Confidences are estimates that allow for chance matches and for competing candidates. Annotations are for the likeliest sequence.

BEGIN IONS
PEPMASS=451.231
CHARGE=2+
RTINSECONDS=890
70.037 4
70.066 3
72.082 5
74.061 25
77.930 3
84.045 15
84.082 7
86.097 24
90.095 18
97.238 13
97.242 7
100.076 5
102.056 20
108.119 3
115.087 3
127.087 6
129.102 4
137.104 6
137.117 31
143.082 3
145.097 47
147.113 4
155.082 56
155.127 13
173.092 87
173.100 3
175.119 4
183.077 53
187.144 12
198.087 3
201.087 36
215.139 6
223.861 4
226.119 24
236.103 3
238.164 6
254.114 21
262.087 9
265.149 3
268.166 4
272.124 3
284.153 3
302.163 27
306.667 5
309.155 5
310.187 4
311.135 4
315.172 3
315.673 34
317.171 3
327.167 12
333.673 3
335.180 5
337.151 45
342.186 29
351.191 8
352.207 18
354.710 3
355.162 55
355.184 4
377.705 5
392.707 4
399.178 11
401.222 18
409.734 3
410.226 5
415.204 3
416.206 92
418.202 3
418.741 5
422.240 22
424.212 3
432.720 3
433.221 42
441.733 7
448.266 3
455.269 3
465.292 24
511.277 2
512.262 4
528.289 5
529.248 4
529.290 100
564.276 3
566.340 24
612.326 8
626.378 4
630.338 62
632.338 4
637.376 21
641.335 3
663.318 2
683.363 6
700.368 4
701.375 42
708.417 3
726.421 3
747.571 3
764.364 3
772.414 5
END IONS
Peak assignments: y4 (529.290), y3 (416.206), a2 (173.092), y5 (630.338), b4-H2O (355.162), b2-H2O (183.077), y6 (701.375), b2 (201.087), y5 2+ (315.673), y1-H2O (137.117), y6-H2O 2+ (342.186), y2 (302.163), T immonium (74.061), y4-CH4SO (465.292), L/I immonium (86.097), y5-CH4SO (566.340), b3-H2O (254.114), y6-CH4SO (637.376), a1 (102.056), y3-CH4SO (352.207), E-H2O immonium (84.045), y1 (155.127), int(TL-CO) (187.144), y3-NH3 (399.178), int(NM[Oxidation]) (262.087), y6 2+ (351.191), y5-H2O (612.326), y6-H2O (683.363), int(TL) (215.139), y2-CH4SO (238.164), y7-H2O 2+ (377.705), y5-H2O 2+ (306.667), y7 (772.414), y4-NH3 (512.262), b3 (272.124), y7-CH4SO (708.417), int(AA) (143.082), y4 2+ (265.149), int(AA-CO) (115.087), y2-H2O (284.153), y4-H2O (511.277)
Candidates:
  EAATLNM[Oxidation]K[Label:13C(6)15N(2)] | 99%
PTMs: oxidation on M7 and a heavy SILAC label on K8 | Chemical formula: C30[13C]6H64N8[15N]2O14S | Calculated mass: 900.4466 Da | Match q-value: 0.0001 | Protein match: Serine/threonine-protein phosphatase PP2A 65 kDa regulatory subunit (Pp2A-29B, P36179) | Protein positions: 462-469 | Taxon: Drosophila melanogaster | Neutral mass: 900.447 Da | Order taken from the database: none

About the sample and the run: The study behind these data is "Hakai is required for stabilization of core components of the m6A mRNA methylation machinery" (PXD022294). Material from Drosophila melanogaster was analysed. Sample details: strain: S2R+; material: cells; silac mix: Hakai knockdown (heavy) vs lacZ control knockdown (light), forward. Protein digestion was performed with trypsin. Setup: Q Exactive Plus, HCD.